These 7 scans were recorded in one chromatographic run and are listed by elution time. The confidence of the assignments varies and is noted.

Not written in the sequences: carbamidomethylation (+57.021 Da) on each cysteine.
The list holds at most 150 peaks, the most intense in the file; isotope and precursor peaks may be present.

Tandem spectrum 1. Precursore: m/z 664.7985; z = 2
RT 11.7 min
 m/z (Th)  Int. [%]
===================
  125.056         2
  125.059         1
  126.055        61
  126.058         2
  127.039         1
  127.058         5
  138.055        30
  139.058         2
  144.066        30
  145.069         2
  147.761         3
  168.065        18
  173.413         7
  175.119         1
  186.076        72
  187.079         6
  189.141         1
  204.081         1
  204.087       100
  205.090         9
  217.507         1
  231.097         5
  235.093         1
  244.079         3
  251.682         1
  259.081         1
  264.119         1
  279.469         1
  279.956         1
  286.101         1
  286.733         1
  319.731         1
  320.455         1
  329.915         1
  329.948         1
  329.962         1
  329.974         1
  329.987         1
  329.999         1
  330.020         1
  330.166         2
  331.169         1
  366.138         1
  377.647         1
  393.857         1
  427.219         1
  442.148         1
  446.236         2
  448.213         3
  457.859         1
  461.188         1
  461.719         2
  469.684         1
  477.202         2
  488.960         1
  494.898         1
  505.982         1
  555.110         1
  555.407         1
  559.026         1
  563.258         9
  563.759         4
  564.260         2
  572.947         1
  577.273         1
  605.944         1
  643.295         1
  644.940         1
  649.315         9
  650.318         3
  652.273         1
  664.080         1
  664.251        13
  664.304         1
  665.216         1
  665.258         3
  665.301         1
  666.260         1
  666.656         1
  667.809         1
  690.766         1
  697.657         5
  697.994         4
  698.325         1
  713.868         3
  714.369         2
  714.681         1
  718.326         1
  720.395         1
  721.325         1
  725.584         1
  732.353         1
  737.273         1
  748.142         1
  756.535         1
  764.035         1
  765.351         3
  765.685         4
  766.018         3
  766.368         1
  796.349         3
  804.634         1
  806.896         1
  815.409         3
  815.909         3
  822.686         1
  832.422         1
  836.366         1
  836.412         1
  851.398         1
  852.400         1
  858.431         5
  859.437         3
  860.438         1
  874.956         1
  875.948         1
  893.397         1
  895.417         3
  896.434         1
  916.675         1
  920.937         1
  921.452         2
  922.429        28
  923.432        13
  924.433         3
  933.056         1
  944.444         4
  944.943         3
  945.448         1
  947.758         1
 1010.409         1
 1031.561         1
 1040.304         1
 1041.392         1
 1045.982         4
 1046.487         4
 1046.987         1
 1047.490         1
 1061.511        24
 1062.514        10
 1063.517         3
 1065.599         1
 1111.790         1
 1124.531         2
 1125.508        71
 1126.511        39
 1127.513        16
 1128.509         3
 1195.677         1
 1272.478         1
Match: T(+203.08)EVM(+15.99)PSS(+203.08)R
Chance of being right: 0.15
Lower-ranked matches: T(+203.08)EVM(+15.99)PS(+203.08)SR, 0.15
Peaks accounted for, assuming the first: 175.12 y1, 649.32 y4, 796.35 y5, 895.42 y6, 448.21 y6++, 732.35 y5-CH4SO, 650.32 y4 iso1

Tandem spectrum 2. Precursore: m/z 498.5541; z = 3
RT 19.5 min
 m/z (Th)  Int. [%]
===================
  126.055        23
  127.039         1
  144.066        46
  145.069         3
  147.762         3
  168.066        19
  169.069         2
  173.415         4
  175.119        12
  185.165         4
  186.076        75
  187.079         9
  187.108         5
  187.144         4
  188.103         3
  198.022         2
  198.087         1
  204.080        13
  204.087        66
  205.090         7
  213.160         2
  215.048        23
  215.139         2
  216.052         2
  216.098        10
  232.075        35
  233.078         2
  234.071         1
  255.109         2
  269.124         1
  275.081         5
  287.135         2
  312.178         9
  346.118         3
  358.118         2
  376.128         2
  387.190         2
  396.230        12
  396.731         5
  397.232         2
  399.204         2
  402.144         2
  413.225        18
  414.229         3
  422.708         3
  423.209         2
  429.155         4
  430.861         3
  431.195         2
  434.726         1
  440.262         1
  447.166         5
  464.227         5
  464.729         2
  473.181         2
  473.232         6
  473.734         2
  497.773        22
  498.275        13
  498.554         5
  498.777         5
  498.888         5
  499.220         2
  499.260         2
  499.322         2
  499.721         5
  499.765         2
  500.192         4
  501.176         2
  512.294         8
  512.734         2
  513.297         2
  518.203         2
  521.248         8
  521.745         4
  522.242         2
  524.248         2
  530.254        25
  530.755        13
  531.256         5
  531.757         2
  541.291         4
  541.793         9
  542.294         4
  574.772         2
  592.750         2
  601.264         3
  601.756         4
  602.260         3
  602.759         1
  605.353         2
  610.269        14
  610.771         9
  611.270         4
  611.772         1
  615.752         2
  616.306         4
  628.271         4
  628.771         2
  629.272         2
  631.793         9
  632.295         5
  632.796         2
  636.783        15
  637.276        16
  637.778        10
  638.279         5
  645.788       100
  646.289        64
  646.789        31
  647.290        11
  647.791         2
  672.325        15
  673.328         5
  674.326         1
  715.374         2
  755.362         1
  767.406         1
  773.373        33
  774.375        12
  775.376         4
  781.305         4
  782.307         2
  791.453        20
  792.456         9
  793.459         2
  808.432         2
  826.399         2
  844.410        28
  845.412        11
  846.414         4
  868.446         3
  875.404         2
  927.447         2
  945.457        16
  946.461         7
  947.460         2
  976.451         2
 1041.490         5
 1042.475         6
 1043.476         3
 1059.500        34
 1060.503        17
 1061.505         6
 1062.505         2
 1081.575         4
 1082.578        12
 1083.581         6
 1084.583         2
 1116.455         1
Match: ACN(+203.08)TATCVTHR
Chance of being right: 0.35
Lower-ranked matches: ACNTAT(+203.08)CVTHR, 0.10; ACNT(+203.08)ATCVTHR, 0.05
Peaks accounted for, assuming the first: 175.12 y1, 312.18 y2, 413.23 y3, 512.29 y4, 672.33 y5, 773.37 y6, 387.19 y6++, 844.41 y7, 422.71 y7++, 945.46 y8, 473.23 y8++, 631.79 y9++, 232.08 b2, 755.36 y6-H2O, 826.40 y7-H2O, 927.45 y8-H2O, 464.23 y8-H2O++, 204.08 a2, 498.55 parent+++, 233.08 b2 iso1, 414.23 y3 iso1, 423.21 y7++ iso1, 464.73 y8-H2O++ iso1, 473.73 y8++ iso1, 498.89 parent+++ iso1, 499.22 parent+++ iso2, 513.30 y4 iso1, 632.30 y9++ iso1, 632.80 y9++ iso2, 673.33 y5 iso1, 674.33 y5 iso2, 774.38 y6 iso1, 775.38 y6 iso2, 845.41 y7 iso1, 846.41 y7 iso2, 946.46 y8 iso1, 947.46 y8 iso2

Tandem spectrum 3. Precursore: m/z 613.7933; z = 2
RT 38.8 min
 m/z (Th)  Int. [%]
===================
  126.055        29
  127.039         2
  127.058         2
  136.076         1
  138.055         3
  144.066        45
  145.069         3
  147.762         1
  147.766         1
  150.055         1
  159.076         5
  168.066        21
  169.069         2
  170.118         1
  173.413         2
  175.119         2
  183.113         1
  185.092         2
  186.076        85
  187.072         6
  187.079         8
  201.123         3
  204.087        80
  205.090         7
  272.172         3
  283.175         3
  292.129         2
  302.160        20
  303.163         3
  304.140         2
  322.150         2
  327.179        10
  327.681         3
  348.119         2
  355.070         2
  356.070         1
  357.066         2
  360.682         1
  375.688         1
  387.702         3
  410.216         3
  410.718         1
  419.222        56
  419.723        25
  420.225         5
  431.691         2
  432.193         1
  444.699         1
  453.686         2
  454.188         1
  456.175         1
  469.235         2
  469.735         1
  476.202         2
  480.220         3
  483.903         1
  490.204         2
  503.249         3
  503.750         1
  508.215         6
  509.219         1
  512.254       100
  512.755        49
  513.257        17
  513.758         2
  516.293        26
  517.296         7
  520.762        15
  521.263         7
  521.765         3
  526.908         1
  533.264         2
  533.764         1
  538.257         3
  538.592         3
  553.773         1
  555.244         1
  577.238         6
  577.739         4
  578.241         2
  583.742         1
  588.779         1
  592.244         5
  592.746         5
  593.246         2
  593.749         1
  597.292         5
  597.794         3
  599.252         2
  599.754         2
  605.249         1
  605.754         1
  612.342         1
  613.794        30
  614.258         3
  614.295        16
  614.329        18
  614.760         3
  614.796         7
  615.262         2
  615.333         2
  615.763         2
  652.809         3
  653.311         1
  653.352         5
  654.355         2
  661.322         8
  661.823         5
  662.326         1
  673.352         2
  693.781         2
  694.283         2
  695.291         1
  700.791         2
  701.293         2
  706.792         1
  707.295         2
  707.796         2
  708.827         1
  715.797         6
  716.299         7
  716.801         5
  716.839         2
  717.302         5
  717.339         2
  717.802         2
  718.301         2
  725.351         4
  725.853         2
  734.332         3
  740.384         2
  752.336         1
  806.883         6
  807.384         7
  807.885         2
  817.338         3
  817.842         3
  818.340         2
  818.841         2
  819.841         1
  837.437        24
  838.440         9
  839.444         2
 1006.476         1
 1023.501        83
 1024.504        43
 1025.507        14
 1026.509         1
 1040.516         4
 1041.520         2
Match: no peptide assigned

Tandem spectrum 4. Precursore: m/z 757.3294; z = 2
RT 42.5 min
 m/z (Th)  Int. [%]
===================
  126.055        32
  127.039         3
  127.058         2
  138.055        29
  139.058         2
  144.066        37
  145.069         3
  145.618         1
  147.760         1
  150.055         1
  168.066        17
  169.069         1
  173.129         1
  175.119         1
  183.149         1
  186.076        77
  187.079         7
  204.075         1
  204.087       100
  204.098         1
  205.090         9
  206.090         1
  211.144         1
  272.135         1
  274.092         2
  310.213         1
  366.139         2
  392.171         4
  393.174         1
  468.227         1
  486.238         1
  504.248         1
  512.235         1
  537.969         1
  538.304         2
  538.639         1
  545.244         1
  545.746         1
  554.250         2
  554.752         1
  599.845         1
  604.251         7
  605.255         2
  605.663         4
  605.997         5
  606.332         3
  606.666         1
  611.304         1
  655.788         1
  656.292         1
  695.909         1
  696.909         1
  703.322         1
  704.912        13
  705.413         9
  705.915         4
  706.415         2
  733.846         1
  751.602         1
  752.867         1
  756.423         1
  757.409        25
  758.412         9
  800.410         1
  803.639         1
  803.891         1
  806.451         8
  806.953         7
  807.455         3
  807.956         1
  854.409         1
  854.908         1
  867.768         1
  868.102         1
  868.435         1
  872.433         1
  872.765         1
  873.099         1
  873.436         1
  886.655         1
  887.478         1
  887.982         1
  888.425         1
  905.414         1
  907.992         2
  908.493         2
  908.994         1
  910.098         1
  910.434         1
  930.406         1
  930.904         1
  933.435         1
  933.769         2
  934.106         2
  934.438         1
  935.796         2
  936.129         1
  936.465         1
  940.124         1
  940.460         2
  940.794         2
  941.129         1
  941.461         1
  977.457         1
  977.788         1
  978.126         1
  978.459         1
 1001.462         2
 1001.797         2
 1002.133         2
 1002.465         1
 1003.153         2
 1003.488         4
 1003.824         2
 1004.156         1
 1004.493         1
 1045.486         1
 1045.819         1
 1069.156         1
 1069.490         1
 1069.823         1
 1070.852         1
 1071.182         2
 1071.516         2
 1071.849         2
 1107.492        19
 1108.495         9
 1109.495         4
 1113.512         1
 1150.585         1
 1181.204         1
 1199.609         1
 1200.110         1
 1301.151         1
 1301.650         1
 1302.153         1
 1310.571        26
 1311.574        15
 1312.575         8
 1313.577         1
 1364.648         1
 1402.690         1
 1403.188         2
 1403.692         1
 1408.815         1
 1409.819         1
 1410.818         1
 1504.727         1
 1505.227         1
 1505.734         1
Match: no peptide assigned

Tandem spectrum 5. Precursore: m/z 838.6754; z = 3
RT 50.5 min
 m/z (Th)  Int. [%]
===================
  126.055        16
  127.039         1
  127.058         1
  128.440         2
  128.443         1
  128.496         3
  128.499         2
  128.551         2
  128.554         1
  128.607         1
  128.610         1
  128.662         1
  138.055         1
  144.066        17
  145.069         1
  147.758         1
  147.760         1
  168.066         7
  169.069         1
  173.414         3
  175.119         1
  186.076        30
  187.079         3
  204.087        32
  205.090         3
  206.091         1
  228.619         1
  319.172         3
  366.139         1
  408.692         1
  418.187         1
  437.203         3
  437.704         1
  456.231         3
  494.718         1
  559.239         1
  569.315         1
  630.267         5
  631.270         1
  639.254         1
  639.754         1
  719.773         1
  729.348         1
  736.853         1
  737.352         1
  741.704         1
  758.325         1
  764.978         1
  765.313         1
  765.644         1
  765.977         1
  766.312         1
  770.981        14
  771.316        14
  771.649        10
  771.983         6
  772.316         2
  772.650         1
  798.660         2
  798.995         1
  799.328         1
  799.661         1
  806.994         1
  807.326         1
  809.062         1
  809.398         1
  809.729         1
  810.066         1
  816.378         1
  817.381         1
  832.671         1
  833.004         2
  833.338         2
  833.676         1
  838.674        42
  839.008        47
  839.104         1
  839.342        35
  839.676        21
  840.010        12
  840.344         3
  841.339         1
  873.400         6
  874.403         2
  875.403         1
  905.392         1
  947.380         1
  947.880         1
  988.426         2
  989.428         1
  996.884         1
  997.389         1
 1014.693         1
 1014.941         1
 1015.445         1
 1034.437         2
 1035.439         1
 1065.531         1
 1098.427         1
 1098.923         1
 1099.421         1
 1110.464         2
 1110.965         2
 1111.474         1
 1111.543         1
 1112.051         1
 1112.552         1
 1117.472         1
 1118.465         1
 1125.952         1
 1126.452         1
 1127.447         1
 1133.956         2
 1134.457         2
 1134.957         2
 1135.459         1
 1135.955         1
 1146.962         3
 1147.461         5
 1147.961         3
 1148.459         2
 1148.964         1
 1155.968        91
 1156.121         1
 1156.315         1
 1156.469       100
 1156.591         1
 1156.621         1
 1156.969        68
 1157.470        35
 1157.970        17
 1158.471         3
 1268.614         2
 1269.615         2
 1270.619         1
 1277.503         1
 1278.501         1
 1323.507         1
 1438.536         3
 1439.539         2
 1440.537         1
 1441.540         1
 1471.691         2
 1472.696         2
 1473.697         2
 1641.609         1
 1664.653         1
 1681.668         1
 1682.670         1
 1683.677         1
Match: no reliable match

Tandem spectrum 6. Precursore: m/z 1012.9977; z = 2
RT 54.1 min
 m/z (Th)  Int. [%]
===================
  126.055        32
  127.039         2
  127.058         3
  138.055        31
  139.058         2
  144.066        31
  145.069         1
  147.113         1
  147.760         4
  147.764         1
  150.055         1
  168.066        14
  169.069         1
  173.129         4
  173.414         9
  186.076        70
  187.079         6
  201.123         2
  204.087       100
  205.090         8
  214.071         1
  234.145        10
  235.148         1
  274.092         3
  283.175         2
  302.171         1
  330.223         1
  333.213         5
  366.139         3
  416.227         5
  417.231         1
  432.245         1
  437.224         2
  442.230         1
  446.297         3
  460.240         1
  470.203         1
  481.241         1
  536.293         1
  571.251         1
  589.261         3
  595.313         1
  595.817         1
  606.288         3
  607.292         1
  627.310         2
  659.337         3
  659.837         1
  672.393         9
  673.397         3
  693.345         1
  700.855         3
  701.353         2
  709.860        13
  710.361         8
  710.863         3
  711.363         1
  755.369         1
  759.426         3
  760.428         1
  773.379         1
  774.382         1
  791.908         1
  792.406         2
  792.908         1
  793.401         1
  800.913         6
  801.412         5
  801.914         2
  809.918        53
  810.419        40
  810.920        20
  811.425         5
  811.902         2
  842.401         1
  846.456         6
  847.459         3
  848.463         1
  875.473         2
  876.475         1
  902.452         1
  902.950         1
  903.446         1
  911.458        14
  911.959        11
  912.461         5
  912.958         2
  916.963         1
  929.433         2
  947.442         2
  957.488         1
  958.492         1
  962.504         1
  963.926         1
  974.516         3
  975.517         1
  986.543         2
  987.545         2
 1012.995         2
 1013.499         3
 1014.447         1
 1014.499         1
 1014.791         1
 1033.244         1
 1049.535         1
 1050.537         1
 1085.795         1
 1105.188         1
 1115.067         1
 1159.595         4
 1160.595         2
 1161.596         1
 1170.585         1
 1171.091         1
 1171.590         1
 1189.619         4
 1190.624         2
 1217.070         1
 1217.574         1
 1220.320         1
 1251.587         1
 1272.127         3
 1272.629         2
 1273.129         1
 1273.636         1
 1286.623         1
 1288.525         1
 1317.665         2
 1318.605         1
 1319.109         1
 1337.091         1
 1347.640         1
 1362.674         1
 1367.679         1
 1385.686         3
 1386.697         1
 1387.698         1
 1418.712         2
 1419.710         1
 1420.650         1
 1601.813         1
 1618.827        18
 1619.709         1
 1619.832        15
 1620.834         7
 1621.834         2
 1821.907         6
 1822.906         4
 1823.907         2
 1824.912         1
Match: not identified

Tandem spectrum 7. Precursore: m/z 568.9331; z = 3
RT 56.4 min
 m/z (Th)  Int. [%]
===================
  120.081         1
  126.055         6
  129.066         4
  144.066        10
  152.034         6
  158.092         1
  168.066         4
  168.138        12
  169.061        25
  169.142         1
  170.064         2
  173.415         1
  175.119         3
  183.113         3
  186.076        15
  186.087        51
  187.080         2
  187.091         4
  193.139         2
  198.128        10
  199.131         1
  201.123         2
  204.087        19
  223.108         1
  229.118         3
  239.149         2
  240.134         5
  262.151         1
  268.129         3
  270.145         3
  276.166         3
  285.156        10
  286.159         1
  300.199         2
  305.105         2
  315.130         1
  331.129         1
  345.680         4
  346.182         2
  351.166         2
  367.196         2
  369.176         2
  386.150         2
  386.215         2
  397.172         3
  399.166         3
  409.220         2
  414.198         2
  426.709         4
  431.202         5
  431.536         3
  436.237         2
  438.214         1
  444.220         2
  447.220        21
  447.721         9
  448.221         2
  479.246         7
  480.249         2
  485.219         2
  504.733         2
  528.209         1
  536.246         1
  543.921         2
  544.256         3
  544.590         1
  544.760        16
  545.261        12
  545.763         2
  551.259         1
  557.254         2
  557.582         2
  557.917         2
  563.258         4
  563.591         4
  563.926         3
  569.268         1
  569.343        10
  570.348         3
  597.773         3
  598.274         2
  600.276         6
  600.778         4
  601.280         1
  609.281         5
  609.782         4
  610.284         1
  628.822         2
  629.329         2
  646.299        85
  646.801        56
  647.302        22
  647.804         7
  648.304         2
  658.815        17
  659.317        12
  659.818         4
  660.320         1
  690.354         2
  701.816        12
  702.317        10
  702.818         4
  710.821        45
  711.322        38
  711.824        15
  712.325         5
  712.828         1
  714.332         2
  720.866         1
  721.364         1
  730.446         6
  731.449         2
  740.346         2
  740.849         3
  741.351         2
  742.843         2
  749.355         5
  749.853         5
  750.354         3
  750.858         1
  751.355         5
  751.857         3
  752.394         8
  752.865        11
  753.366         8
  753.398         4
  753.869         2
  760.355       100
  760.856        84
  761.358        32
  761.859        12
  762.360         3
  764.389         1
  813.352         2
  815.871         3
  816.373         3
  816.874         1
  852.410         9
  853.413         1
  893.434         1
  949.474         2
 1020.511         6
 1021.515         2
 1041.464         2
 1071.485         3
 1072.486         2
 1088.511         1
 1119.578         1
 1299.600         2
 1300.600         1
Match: GQVEPWDERET(+203.08)R
Chance of being right: 0.90
Molecular formula: C71H109N21O28 | Error: +1.4 ppm | Bond coverage: 9 of 11 | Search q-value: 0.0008
Peaks accounted for: 175.12 y1, 479.25 y2, 764.39 y4, 893.43 y5, 447.22 y5++, 504.73 y6++, 597.77 y7++, 646.30 y8++, 710.82 y9++, 760.36 y10++, 186.09 b2, 285.16 b3, 414.20 b4, 438.21 y5-H2O++, 701.82 y9-H2O++, 751.36 y10-H2O++, 815.87 y11-NH3++, 169.06 b2-NH3, 268.13 b3-NH3, 397.17 b4-NH3, 158.09 a2, 563.26 parent-NH3+++, 201.12 internal VE-CO, 229.12 internal VE, 399.17 internal PWD, 528.21 internal EPWD, 813.35 internal PWDERE, 170.06 b2-NH3 iso1, 187.09 b2 iso1, 286.16 b3 iso1, 447.72 y5++ iso1, 448.22 y5++ iso2, 480.25 y2 iso1, 563.59 parent-NH3+++ iso1, 563.93 parent-NH3+++ iso2, 598.27 y7++ iso1, 646.80 y8++ iso1, 647.30 y8++ iso2, 647.80 y8++ iso3, 702.32 y9-H2O++ iso1, 702.82 y9-H2O++ iso2, 711.32 y9++ iso1, 711.82 y9++ iso2, 712.33 y9++ iso3, 751.86 y10-H2O++ iso1, 760.86 y10++ iso1, 761.36 y10++ iso2, 761.86 y10++ iso3, 816.37 y11-NH3++ iso1, 816.87 y11-NH3++ iso2

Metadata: The analysed material came from Homo sapiens. The sample: strain: OVCAR-3; material: total cell lysate; genotype: COSMC knockout (SimpleCell); medium: RPMI 1640 with 10% fetal calf serum; health: ovarian cancer; extract: VVA lectin weak affinity chromatography Tn-glycopeptide enrichment. Proteins were cut into peptides with trypsin. Spectra were acquired by HCD fragmentation; the instrument was Orbitrap Fusion.